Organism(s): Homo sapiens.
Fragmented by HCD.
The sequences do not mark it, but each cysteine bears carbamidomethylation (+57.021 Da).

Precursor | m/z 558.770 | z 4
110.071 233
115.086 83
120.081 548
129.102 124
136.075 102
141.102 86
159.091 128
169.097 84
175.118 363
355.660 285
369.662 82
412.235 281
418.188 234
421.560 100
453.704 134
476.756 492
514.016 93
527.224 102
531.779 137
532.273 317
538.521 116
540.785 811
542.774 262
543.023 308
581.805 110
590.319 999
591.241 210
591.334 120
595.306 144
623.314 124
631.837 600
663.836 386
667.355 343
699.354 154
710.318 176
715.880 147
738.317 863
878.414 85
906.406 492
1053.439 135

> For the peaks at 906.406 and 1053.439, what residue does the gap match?
Gap of 147.033 observed, consistent with residue mass 147.035 for methionine (M) with oxidation.

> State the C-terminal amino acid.
Arginine, i.e. R.

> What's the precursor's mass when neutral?
It comes to 2231.051 Da, via (m/z − 1.00728) × 4.

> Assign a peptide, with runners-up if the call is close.
DGFRDFPAM[Oxidation]VQELHQGGRR
Confidence: 90%

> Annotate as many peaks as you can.
110.071: imm H | 120.081: imm F | 141.102: PA-CO internal | 169.097: PA internal | 175.118: y1 | 369.662: b6 2+ | 412.235: y7 2+ | 418.188: b7 2+ | 453.704: b8 2+ | 476.756: y8 2+ | 527.224: b9 2+ | 531.779: y9-H2O 2+ | 532.273: y9-NH3 2+ | 540.785: y9 2+ | 542.774: precursor-CH4SO 4+ | 543.023: precursor-CH4SO 4+ isotope | 581.805: y10-NH3 2+ | 590.319: y10 2+ | 631.837: y11-CH4SO 2+ | 663.836: y11 2+ | 667.355: y12-CH4SO 2+ | 699.354: y12 2+ | 710.318: a6 | 738.317: b6 | 878.414: a8 | 906.406: b8 | 1053.439: b9